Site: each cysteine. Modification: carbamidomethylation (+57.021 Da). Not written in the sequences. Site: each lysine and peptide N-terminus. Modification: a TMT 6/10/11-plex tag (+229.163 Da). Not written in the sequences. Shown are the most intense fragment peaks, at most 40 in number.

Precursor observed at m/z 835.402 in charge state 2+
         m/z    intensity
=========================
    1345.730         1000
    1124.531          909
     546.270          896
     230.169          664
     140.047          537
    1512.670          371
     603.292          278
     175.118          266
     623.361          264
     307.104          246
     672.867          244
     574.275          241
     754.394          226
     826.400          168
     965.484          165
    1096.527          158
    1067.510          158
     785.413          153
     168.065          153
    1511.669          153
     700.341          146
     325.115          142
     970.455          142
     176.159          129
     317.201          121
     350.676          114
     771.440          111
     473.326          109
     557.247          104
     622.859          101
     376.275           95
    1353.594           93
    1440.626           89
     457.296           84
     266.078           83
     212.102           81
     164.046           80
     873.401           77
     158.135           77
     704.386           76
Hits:
* SGGDGPPPAMPGGMGR, 0.99
Monoisotopic mass: 1668.7915 Da; Intensity explained: 50%; Backbone bonds with an ion: 8 of 15; Protein: T-complex protein 1 subunit eta (NEMVEDRAFT_v1g238513, A7RIF0); Position in protein: 524-539; Protein's organism: Nematostella vectensis; Observed mass: 1668.789 Da
Fragment matches: 1124.53: y12 | 546.27: b4 | 230.17: tag ion | 603.29: b5 | 175.12: y1 | 574.28: y6 | 826.40: parent-H2O++ | 965.48: b9 | 1096.53: b10 | 1067.51: y11 | 700.34: b6 | 970.46: y10 | 317.20: b1 | 557.25: y6-NH3 | 1353.59: y15 | 212.10: int PGG | 873.40: y9

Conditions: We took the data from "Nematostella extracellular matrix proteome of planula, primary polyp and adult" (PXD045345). Sample: Nematostella vectensis. Recorded for this sample: material: decellularized mesoglea (extracellular matrix). The proteins were cleaved with trypsin. Note that the instrument was Q Exactive.